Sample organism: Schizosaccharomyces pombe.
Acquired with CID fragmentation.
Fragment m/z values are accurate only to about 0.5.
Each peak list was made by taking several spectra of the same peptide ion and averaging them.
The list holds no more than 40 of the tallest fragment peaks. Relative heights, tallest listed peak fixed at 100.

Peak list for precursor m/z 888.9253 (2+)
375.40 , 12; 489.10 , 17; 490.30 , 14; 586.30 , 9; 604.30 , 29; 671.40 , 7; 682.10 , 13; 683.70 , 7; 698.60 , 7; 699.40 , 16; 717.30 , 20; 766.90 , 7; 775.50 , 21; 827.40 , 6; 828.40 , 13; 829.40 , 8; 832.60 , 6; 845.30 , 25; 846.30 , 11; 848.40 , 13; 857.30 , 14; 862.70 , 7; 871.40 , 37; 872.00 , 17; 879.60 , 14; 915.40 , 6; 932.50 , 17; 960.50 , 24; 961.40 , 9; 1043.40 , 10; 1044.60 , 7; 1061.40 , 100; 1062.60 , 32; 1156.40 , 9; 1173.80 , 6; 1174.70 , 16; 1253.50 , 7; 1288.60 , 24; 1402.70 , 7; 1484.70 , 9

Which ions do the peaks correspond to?
375.40 = y3, 604.30 = y5, 717.30 = y6, 845.30 = y7, 960.50 = y8, 1061.40 = y9, 1174.70 = y10, 1288.60 = y11, 775.50 = y13^2, 832.60 = y14^2, 489.10 = b4, 932.50 = b8, 1173.80 = b10, 1402.70 = b12, 827.40 = y7-H2O, 828.40 = y7-NH3, 915.40 = b8-NH3, 1484.70 = b13-NH3, 586.30 = b5-NH3 or y5-H2O, 699.40 = b6-NH3 or y6-H2O, 1043.40 = b9-NH3 or y9-H2O, 1156.40 = b10-NH3 or y10-H2O, 829.40 = y7-NH3 isotope, 846.30 = y7 isotope, 961.40 = y8 isotope, 1062.60 = y9 isotope

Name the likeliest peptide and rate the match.
INNM[+15.9949]NITDQLNDVEK (prob. 99%)